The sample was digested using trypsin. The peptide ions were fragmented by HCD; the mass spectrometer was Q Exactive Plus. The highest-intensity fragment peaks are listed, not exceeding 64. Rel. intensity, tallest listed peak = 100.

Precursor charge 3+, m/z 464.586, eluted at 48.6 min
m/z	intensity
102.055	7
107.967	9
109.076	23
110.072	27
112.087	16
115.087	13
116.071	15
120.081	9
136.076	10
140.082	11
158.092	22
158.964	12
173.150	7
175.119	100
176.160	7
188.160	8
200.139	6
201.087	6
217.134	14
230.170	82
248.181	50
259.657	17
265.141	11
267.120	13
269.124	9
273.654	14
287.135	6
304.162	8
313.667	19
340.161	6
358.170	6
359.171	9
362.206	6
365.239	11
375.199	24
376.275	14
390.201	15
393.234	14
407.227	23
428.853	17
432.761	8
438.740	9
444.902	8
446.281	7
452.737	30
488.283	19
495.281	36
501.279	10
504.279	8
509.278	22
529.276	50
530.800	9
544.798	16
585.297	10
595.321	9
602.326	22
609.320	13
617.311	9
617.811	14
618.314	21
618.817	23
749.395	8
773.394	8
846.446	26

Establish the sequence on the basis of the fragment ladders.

In neutral form, the 3+ precursor at m/z 464.586 has a mass of 1390.736 Da.

y series (read from the C-terminus; start 19.018, water plus a proton):
y1 175.119: +156.101 = R
y2 304.162: +129.043 = E
y3 375.199: +71.037 = A
y4 488.283: +113.084 = L/I
y5 602.326: +114.043 = N
y6 749.395: +147.069 = F
y7 846.446: +97.051 = P
Delta (MH+ - last y): 545.30 = a gap that could be C(+57.02) + R, after taking off the terminal +229.16

Putting the steps together: <gap 545.30>PFNLAER. This is not a full sequence. Mass does not tell L from I, so L stands for either.

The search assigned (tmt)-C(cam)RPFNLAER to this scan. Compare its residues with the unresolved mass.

545.30: (tmt)-C(cam)R, 545.295 by calculation
Its calculated mass is 1390.734 Da, and the precursor gives 1390.736.

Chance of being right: 99%
Annotation: imm. E 102.055; imm. R-NH3 112.087; imm. F 120.081; y1-NH3+ 158.092; y1+ 175.119; int AE 201.087; cleaved tag 230.170; b2-NH3++ 265.141; b2++ 273.654; y2-NH3+ 287.135; y2+ 304.162; b3-NH3++ 313.667; y3-NH3+ 358.170; int PFN 359.171; a1+ 362.206; y3+ 375.199; b1+ 390.201; b5++ 452.737; y4+ 488.283; b6++ 509.278; b2-NH3+ 529.276; b7++ 544.798; y5-NH3+ 585.297; y5+ 602.326; b8++ 609.320; y6+ 749.395; b4-NH3+ 773.394; y7+ 846.446